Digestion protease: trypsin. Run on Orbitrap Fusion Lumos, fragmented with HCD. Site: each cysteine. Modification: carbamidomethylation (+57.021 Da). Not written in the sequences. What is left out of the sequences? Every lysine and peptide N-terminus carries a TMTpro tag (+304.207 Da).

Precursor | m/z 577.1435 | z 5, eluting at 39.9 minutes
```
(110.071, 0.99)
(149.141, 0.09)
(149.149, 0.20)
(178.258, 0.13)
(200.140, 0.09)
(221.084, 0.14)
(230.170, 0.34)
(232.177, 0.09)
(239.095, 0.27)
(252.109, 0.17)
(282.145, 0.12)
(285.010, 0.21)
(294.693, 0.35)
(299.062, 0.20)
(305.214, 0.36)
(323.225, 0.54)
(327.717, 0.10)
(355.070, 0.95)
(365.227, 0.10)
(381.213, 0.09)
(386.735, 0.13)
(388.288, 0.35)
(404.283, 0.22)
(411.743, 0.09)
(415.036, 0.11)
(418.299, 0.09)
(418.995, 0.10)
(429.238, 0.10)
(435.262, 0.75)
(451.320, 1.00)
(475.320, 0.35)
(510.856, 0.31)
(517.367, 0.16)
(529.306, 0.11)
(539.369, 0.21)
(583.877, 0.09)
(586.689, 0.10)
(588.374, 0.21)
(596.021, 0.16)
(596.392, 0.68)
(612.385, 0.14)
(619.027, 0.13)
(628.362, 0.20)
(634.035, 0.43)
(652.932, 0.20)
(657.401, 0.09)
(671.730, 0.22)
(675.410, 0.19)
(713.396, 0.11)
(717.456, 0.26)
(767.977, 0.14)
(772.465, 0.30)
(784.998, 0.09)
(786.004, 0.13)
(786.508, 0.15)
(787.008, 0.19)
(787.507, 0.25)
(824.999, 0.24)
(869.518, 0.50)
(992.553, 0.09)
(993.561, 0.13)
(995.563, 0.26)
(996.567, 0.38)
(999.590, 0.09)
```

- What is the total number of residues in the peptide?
  Number of residues: 18.

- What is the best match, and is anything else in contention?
  VALKGNIETNHNLPPSHK (99%)

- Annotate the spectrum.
  110.071 → imm. H
252.109 → internal-NH
282.145 → internal-PPS
294.693 → y2++
305.214 → whole tag
386.735 → y4++
404.283 → b1
435.262 → y5++
451.320 → y1
475.320 → b2
510.856 → b4++
539.369 → b5++
588.374 → y2
596.021 → b11+++
596.392 → b6++
634.035 → b12+++
652.932 → b7++
657.401 → y3-H2O
671.730 → b13+++
675.410 → y3
717.456 → b8++
767.977 → b9++
772.465 → y4
824.999 → b10++
869.518 → y5

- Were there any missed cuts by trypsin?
  1 skipped, after K4.

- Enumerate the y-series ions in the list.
  y1, y2, y3, y4 and y5.

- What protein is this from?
  Isocitrate dehydrogenase [NAD] subunit gamma 1, mitochondrial (Idh3g, P70404), residues 112 to 129.

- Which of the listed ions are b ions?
  b1, b2, b4, b5, b6, b7, b8, b9, b10, b11, b12 and b13.